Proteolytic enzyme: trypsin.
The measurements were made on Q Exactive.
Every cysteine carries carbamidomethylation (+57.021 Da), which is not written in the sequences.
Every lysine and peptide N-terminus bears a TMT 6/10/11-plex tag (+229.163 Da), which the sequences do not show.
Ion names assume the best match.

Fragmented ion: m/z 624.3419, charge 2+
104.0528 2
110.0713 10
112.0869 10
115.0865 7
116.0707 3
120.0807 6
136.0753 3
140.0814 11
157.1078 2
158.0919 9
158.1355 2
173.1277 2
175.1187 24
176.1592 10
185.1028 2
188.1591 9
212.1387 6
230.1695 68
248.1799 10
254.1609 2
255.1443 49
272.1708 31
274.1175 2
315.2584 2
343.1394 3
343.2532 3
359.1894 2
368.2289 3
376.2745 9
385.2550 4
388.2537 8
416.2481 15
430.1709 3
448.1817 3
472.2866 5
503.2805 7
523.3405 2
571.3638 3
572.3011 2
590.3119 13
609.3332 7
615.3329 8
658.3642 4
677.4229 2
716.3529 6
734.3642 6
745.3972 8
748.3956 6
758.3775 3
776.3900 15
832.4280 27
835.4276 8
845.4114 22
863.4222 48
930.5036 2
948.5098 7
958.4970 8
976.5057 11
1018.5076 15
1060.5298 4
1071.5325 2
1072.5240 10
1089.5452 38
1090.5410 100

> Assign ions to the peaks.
{"175.1187": "y(1) +R", "272.1708": "y(2) +P", "385.2550": "y(3) +I", "472.2866": "y(4) +S", "658.3642": "y(5) +W", "745.3972": "y(6) +S", "832.4280": "y(7) +S", "416.2481": "b(1) +W", "503.2805": "b(2) +S", "590.3119": "b(3) +S", "776.3900": "b(4) +W", "863.4222": "b(5) +S", "976.5057": "b(6) +I", "157.1078": "y(1)-H2O", "158.0919": "y(1)-NH3", "254.1609": "y(2)-H2O", "255.1443": "y(2)-NH3", "368.2289": "y(3)-NH3", "572.3011": "b(3)-H2O", "758.3775": "b(4)-H2O", "845.4114": "b(5)-H2O", "958.4970": "b(6)-H2O", "388.2537": "a(1)", "748.3956": "a(4)", "835.4276": "a(5)", "948.5098": "a(6)", "615.3329": "prec-H2O 2+", "274.1175": "int SW", "448.1817": "int SSWS", "112.0869": "immonium R-NH3", "230.1695": "intact tag"}

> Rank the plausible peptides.
#1 WSSWSIPR	0.99

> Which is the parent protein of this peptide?
Fibronectin type-III domain-containing protein (NEMVEDRAFT_v1g245242, A7SH50), residues 267 to 274.

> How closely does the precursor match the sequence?
Calc. m/z 624.3403, error +2.5 ppm.